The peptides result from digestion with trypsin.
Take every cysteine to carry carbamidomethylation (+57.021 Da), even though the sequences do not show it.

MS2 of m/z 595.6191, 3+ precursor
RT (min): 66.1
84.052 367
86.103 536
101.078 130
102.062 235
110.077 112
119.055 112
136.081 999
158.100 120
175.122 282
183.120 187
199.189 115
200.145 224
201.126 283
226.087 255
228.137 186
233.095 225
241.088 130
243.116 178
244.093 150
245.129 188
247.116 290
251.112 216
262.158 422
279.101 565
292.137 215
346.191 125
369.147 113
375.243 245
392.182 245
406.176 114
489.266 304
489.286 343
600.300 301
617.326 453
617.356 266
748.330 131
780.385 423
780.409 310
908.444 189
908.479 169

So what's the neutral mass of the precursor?
The m/z less the proton mass (1.00728), all multiplied by 3, is 1783.835 Da.

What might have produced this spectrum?
YDILNEEQYQNISR
ID confidence: 99%

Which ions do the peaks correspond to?
m/z 136.08: a1
m/z 279.10: b2
m/z 617.33: y5
m/z 262.16: y2
m/z 489.29: y4
m/z 780.41: y6
m/z 600.30: y5-NH3
m/z 201.13: int IS
m/z 175.12: y1
m/z 226.09: int NE-H2O
m/z 375.24: y3
m/z 392.18: b3
m/z 200.15: int LN-CO
m/z 251.11: a2
m/z 292.14: int QY
m/z 908.44: y7
m/z 245.13: y2-NH3
m/z 228.14: int LN
m/z 243.12: int QN
m/z 244.09: int NE
m/z 748.33: b6
m/z 158.10: y1-NH3
m/z 406.18: int YQN

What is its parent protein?
Bifunctional DNA-directed RNA polymerase subunit beta-beta' (rpoBC, O25806, Helicobacter pylori), residues 1545 to 1558.